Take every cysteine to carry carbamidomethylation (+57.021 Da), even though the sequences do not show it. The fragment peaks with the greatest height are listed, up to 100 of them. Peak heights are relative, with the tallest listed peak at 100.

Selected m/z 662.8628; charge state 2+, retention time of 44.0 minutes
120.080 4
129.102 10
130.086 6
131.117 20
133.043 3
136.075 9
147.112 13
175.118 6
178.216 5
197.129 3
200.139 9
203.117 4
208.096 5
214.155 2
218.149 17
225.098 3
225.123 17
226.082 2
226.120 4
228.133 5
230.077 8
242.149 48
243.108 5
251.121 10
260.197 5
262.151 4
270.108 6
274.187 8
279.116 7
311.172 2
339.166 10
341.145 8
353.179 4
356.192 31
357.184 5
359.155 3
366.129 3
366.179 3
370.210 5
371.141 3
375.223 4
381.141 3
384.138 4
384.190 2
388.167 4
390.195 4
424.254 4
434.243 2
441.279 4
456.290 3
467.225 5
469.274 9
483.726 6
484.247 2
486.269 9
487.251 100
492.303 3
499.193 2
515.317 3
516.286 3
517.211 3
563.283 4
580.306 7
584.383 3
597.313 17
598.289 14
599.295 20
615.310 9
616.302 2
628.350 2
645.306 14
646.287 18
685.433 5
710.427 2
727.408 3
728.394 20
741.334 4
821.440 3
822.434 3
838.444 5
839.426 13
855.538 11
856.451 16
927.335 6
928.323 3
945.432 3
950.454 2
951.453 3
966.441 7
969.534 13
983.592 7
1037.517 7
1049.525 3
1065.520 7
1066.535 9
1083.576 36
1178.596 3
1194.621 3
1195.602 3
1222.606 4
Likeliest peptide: LQNLQLQPGN[+0.9840]AK
Reliability: very high, 98%
Modified residues: deamidation on N10
Molecular formula: C57H97N17O19
Calculated monoisotopic mass: 1323.7147 Da
Precursor error: -2.7 ppm
Backbone bonds with an ion: 9 of 11
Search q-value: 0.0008
Source protein: Sterol carrier protein 2 (SCP2, P22307)
Position in protein: 535-546
Precursor neutral mass: 1323.711 Da
Stretches of unproven order: L1-Q2, G9-N10
Ions assigned: y1 147.112; y2 218.149; y4 390.195; y5 487.251; y6 615.310; y7 728.394; y8 856.451; y9 969.534; y10 1083.576; b2 242.149; b3 356.192; b4 469.274; y1-H2O 129.102; y1-NH3 130.086; y2-H2O 200.139; y6-NH3 598.289; y8-NH3 839.426; y11-NH3 1194.621; b2-NH3 225.123; b3-NH3 339.166; b5-NH3 580.306; b7-NH3 821.440; a2 214.155; a4 441.279; internal-QP 226.120; internal-NL 228.133; internal-QN 243.108; internal-PGN[+0.9840] 270.108; internal-PGN[+0.9840]A 341.145; internal-QLQ 370.210; internal-QNLQ 484.247

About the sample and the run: The sample originates from Homo sapiens. Experimental condition: material: retinal pigment epithelium, organelle-enriched fraction; clinical group: no AMD (Minnesota Grading System stage 1). Digestion enzyme: trypsin. Tandem mass spectra were obtained on Orbitrap Fusion Lumos.